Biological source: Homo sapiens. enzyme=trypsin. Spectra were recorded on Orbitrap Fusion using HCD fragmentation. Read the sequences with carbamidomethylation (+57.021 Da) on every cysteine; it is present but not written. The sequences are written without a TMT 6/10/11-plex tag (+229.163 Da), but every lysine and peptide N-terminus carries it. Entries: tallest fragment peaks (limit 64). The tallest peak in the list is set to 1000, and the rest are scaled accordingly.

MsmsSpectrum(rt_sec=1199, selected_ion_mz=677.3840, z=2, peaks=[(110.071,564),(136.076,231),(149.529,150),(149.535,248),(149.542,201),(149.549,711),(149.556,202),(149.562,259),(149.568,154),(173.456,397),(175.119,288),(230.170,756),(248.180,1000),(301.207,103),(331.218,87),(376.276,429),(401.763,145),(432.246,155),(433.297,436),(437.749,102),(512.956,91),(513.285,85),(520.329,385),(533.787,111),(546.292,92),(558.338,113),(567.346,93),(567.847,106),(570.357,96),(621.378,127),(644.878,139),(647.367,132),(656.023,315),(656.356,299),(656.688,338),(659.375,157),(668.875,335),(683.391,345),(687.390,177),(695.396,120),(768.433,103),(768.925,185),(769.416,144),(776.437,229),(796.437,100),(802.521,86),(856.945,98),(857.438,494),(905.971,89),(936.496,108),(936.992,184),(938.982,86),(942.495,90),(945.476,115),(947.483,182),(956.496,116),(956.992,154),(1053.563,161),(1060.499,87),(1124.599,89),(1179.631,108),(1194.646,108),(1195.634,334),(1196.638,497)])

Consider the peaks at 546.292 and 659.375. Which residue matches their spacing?
A difference of 113.083 is observed; it matches leucine or isoleucine (L/I), residue mass 113.084.

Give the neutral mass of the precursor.
1352.753 Da. Working: subtract the proton mass 1.00728 from the m/z, then multiply by 2.

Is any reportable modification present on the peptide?
No, nothing to report.

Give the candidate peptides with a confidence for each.
  AMNLHVGNLR	confident

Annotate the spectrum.
110.071  H immonium
175.119  y_1
230.170  whole tag
301.207  b_1
432.246  b_2
533.787  b_8(2+)
546.292  b_3
558.338  y_5
659.375  b_4
668.875  precursor-NH3(2+)
695.396  y_6
796.437  b_5
1053.563  y_9